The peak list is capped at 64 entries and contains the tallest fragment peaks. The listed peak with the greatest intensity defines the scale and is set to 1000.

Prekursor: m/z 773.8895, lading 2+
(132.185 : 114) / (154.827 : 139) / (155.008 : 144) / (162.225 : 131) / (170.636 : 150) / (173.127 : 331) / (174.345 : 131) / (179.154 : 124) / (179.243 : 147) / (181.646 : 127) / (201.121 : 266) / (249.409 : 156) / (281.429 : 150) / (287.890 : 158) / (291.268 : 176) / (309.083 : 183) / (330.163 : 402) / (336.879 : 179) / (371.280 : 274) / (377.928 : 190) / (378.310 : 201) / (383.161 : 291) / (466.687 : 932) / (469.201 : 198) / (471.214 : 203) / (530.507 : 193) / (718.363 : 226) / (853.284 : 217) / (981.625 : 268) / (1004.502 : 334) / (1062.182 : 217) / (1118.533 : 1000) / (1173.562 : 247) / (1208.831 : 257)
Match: TVEVNGSAAGDLTQGK
Est. probability: 0.90
Next best: -
Formula: C63H107N19O26 | Calculated mass: 1545.7635 Da | Cleavages seen: 5 of 15 | Neutral mass: 1545.764 Da | Order not shown by the fragments: T1-V2, G6-A9, G10-K16
Matched peaks: 1118.533 (y12), 330.163 (b3), 1004.502 (y11), 173.127 (a2), 201.121 (b2), 718.363 (y7)

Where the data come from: Organism(s): Arabidopsis thaliana. The sample: strain: Col-0; extract: anti-YFP co-immunoprecipitate. Peptides were generated by digestion with trypsin. Data were collected on Q Exactive. The software merged each recognised isotope cluster into one peak at charge 1.